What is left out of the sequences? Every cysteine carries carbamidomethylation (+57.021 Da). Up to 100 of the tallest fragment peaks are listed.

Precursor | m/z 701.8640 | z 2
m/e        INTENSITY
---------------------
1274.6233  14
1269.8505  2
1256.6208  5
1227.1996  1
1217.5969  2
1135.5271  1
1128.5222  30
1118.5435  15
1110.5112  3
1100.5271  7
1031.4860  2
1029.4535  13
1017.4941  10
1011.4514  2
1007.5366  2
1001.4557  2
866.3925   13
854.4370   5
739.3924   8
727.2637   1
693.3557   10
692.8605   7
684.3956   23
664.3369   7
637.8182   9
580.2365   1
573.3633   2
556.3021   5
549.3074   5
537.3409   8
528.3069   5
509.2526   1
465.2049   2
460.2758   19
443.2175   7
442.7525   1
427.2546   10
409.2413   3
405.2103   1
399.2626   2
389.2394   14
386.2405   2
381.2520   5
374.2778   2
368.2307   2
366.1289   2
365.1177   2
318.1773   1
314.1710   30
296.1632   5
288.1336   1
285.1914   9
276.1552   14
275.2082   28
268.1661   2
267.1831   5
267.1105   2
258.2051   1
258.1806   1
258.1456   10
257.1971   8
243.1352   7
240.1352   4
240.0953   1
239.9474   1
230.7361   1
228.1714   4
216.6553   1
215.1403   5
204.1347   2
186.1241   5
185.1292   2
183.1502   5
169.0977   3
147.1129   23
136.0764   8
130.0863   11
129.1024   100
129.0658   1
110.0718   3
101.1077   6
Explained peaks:
  147.11 y1 +K
  275.21 y2 +K
  374.28 y3 +V
  537.34 y4 +Y
  739.39 y6 +SD
  854.44 y7 +D
  1017.49 y8 +Y
  509.25 y8++
  1118.54 y9 +T
  1217.60 y10 +V
  1274.62 y11 +G
  637.82 y11++
  186.12 b2 +KG
  285.19 b3 +V
  386.24 b4 +T
  549.31 b5 +Y
  664.34 b6 +D
  866.39 b8 +SD
  1029.45 b9 +Y
  1128.52 b10 +V
  1256.62 b11 +K
  129.10 y1-H2O
  130.09 y1-NH3
  258.18 y2-NH3
  1100.53 y9-H2O
  169.10 b2-NH3
  267.18 b3-H2O
  268.17 b3-NH3
  368.23 b4-H2O
  1011.45 b9-H2O
  1110.51 b10-H2O
  101.11 a1
  257.20 a3
  1001.46 a9
  692.86 precursor-H2O++
  693.36 precursor-NH3++
  228.17 VK internal
  240.14 GVT-H2O internal
  258.15 GVT internal
  366.13 YDS internal
  136.08 Y immonium
ID: KGVTYDSDYVKK (almost certain)
Mods: none
Elemental formula: C63H99N15O21
Calculated mass: 1401.7140 Da
Error: -0.4 ppm
Explained intensity: 68%
Backbone bonds with an ion: 10 of 11
Precursor neutral mass: 1401.713 Da

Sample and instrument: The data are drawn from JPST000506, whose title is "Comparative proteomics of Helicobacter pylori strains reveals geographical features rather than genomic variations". Digestion: trypsin.